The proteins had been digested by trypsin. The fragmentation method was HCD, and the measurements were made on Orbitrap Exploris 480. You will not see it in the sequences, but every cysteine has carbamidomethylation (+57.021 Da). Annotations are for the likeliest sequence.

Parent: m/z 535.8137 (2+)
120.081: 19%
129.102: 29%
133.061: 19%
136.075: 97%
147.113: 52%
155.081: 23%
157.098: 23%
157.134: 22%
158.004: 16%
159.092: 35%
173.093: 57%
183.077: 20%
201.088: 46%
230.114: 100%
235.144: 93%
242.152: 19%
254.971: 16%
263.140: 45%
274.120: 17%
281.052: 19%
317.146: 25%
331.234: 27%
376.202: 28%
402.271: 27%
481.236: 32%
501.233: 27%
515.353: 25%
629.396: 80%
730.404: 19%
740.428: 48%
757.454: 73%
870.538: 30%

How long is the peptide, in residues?
The peptide has 10 residues.

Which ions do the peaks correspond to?
147.113 → y1 +K
331.234 → y3 +AI
402.271 → y4 +A
515.353 → y5 +L
629.396 → y6 +N
757.454 → y7 +Q
870.538 → y8 +I
201.088 → b2 +EA
129.102 → y1-H2O
740.428 → y7-NH3
183.077 → b2-H2O
173.093 → a2

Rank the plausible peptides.
1) EAIQNLAAIK (confidence 99%)

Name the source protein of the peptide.
Glycine N-acyltransferase (GLYAT, Q6IB77), residues 113 to 122.

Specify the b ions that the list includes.
b2.

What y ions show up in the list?
y1, y3, y4, y5, y6, y7 and y8.